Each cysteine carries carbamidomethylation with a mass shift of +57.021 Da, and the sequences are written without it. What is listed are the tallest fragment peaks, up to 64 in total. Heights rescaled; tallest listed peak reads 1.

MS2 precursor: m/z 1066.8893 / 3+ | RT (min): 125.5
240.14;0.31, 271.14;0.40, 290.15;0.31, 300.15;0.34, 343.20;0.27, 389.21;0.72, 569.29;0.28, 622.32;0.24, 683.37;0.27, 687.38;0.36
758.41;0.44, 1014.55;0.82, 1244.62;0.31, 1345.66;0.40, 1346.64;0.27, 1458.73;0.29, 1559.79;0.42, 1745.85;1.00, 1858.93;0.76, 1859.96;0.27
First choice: SEVGTLALDLAGNVIGETLTDDQKAQAVVDR
Certainty: probable
Mods: none
Mass error: +1.4 ppm
Share of listed intensity explained: 84%
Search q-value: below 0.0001
Precursor neutral mass: 3197.646 Da
Order not fixed by the main ion series: S1-V14, G16-E17, Q23-K24, Q26-V28, D30-R31
Assignments: internal GNV at 271.14 | y2 at 290.15 | internal ALD at 300.15 | internal GTLA at 343.20 | y3 at 389.21 | b6-H2O at 569.29 | y6 at 687.38 | y7 at 758.41 | y9 at 1014.55 | y11 at 1244.62 | y12 at 1345.66 | y13 at 1458.73 | y14 at 1559.79 | y16 at 1745.85 | y17 at 1858.93

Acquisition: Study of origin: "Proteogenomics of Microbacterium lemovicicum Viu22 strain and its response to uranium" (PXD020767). Origin (species): Microbacterium sp. LEw-1055. Proteins separated by SDS-PAGE, bands sliced and digested with trypsin; peptides analysed by nanoLC-MS/MS on a Q Exactive HF with a 180-min gradient. Cleaved with trypsin. Tandem mass spectra were obtained on Q Exactive HF.